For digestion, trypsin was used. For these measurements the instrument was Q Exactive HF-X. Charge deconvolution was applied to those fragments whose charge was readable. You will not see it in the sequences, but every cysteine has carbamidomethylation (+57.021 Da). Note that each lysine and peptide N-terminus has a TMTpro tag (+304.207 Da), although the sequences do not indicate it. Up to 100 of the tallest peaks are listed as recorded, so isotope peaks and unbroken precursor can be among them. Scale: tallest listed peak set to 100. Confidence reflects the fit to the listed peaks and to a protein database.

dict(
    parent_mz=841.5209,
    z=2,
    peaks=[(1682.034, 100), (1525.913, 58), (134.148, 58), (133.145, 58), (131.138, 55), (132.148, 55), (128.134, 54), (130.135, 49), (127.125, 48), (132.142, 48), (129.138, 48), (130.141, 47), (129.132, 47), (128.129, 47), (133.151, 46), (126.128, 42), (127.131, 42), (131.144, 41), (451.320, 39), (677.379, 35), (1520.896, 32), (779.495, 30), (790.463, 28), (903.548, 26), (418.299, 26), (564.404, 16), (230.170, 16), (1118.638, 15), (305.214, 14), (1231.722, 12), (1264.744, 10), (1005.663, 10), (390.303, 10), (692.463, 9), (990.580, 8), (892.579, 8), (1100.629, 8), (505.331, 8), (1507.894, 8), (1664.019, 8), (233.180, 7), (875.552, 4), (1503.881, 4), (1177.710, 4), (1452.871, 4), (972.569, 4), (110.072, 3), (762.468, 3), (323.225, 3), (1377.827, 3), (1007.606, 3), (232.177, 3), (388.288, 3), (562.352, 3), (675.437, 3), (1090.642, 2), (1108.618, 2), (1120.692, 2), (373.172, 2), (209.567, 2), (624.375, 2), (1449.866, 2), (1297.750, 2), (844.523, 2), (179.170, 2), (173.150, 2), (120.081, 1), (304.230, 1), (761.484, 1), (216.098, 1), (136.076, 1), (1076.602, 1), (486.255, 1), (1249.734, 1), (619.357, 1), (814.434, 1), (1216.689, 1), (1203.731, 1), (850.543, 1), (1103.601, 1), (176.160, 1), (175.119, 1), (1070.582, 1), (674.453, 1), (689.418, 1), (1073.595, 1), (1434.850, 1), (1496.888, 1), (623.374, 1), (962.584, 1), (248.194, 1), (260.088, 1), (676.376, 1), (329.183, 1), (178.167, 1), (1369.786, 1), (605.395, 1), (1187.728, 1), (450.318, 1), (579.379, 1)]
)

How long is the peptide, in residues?
Residue count: 10.

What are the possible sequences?
LSGDLISQIK [very strong, 99%]

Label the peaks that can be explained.
1682.03 (precursor), 134.15 (tag reporter), 133.15 (tag reporter), 131.14 (tag reporter), 132.15 (tag reporter), 128.13 (tag reporter), 130.14 (tag reporter), 127.13 (tag reporter), 132.14 (tag reporter), 129.14 (tag reporter), 130.14 (tag reporter), 129.13 (tag reporter), 128.13 (tag reporter), 133.15 (tag reporter), 126.13 (tag reporter), 127.13 (tag reporter), 131.14 (tag reporter), 451.32 (y1), 677.38 (b4), 779.50 (y4), 790.46 (b5), 903.55 (b6), 418.30 (b1), 564.40 (y2), 1118.64 (b8), 305.21 (whole tag), 1231.72 (b9), 1264.74 (y9), 1005.66 (y6), 390.30 (a1), 692.46 (y3), 990.58 (b7), 892.58 (y5), 1100.63 (b8-H2O), 505.33 (b2), 875.55 (y5-NH3), 1177.71 (y8), 972.57 (b7-H2O), 762.47 (y4-NH3), 562.35 (b3), 675.44 (y3-NH3), 1090.64 (a8), 1120.69 (y7), 373.17 (internal SGDL), 761.48 (y4-H2O), 216.10 (internal SQ), 1203.73 (a9), 674.45 (y3-H2O), 962.58 (a7), 260.09 (internal SGD), 329.18 (internal ISQ)